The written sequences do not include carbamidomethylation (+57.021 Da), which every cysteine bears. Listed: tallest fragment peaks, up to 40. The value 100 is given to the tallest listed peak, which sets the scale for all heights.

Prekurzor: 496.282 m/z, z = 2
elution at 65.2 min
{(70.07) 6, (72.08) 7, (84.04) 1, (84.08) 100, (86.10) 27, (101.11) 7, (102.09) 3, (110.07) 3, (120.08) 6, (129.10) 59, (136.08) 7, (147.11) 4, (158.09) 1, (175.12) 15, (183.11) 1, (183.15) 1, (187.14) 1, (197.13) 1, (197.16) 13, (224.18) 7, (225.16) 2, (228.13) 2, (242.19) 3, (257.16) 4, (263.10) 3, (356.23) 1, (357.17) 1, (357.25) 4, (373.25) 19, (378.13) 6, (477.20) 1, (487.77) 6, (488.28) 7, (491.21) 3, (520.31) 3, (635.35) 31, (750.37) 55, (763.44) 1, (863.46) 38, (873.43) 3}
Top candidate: KLDFDVVR
Posterior probability: 99%
Not ruled out: none close
Formula: C45H74N12O13
Calculated mass: 990.5498 Da
Backbone bonds with an ion: 6 of 7
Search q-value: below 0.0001
Protein match: proteasome endopeptidase complex (MEDL_21537, A0A8S3RG78)
Species: Mytilus edulis
Observed mass: 990.549 Da
Order not shown by the fragments: none
Peak assignments: 72.08 imm V, 84.08 imm K-NH3, 86.10 imm L/I, 101.11 a1, 120.08 imm F, 158.09 y1-NH3, 175.12 y1, 224.18 b2-H2O, 225.16 b2-NH3, 242.19 b2, 257.16 y2-NH3, 263.10 internal-DF, 356.23 y3-NH3, 373.25 y3, 378.13 internal-DFD, 477.20 internal-DFDV, 487.77 precursor-NH3²⁺, 488.28 y4, 491.21 internal-LDFD, 635.35 y5, 750.37 y6, 863.46 y7

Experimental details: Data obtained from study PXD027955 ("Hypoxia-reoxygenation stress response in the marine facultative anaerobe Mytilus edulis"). Biological source: Mytilus edulis. Protease used: trypsin. Spectra from Q Exactive.